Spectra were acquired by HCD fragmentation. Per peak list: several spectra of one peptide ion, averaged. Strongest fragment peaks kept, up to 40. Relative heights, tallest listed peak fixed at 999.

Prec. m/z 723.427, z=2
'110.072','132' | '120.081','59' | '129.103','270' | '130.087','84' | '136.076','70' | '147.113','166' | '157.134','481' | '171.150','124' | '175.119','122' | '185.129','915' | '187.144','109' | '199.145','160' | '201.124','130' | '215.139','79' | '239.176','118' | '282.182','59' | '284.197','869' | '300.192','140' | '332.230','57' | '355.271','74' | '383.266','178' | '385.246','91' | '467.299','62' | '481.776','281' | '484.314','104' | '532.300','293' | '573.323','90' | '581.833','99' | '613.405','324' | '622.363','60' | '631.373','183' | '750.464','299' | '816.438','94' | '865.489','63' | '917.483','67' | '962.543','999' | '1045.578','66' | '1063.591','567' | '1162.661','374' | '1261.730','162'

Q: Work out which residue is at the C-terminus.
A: Lysine [K].

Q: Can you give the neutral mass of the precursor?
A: In daltons, 1444.839, from (m/z − 1.00728) × 2.

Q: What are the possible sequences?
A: AIVVTPDHPLAGKK
P(correct): 99%
Next best: n/a

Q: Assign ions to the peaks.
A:
147.11  y1+
332.23  y3+
613.41  y6+
750.46  y7+
865.49  y8+
962.54  y9+
481.78  y9++
1063.59  y10+
532.30  y10++
1162.66  y11+
581.83  y11++
1261.73  y12+
631.37  y12++
185.13  b2+
284.20  b3+
383.27  b4+
484.31  b5+
129.10  y1-H2O+
130.09  y1-NH3+
1045.58  y10-H2O+
573.32  y11-NH3++
622.36  y12-H2O++
157.13  a2+
355.27  a4+
171.15  internal-VV-CO
199.15  internal-VV
201.12  internal-VT
282.18  internal-PLA
300.19  internal-VVT
467.30  internal-PLAGK
110.07  imm(H)

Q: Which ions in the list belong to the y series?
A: y1, y3, y6, y7, y8, y9, y10, y11 and y12.

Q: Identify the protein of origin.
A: HTH-type transcriptional regulator CysB (cysB, P0A9F3), residues 169 to 182.

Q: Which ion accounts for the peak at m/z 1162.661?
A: The annotation at m/z 1162.661 is y11+, which stands for the last 11 residues (VTPDHPLAGKK), charge 1+.

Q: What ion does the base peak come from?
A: mz=962.543; ion=y9+; description=the last 9 residues (PDHPLAGKK), charge 1+